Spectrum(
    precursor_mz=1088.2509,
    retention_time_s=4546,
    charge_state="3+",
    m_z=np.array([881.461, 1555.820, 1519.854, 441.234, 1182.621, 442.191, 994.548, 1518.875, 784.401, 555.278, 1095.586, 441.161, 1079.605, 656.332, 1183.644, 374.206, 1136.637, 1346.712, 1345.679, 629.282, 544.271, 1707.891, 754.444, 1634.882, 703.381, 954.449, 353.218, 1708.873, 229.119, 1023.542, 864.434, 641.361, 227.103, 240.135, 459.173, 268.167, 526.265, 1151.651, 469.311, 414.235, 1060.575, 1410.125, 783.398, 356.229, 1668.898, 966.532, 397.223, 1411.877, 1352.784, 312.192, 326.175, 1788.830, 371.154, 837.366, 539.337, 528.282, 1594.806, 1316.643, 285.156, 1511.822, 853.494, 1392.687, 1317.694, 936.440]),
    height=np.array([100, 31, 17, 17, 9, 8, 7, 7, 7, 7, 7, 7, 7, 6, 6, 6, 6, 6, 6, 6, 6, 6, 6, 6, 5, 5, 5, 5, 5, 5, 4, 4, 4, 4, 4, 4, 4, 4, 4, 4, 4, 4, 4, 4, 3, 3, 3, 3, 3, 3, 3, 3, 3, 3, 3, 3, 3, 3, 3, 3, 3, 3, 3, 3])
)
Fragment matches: 227.103 -> internal PE; 229.119 -> b2; 268.167 -> internal LGP; 312.192 -> internal TLP; 356.229 -> internal IK[GG]; 374.206 -> internal PLY; 441.161 -> b4-H2O; 441.234 -> y7 2+; 459.173 -> b4; 469.311 -> internal IK[GG]I; 528.282 -> internal GDIK[GG]; 629.282 -> b6; 784.401 -> y6; 837.366 -> b8-H2O; 864.434 -> y7-NH3; 881.461 -> y7; 936.440 -> b9-H2O; 954.449 -> b9; 994.548 -> y8; 1095.586 -> y9; 1182.621 -> y10; 1317.694 -> y22 2+; 1345.679 -> y11; 1555.820 -> y13; 1594.806 -> b14; 1668.898 -> y14; 1707.891 -> b15
Peptide: EVDDLGPEVGDIK[GG]IIPLYSTLPPQQQQR, probability 0.90
Molecular formula: C144H232N38O48
Error: +13.1 ppm
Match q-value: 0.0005
Precursor neutral mass: 3261.731 Da

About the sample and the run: Sampled organism(s): Homo sapiens. Experimental condition: strain: HAP1; material: cells; dose: 5 µM; time: 4 hours; extract: diGly (ubiquitin remnant) peptide enrichment. Cleavage enzyme: trypsin. Note that the data were acquired on Q Exactive Plus with HCD fragmentation.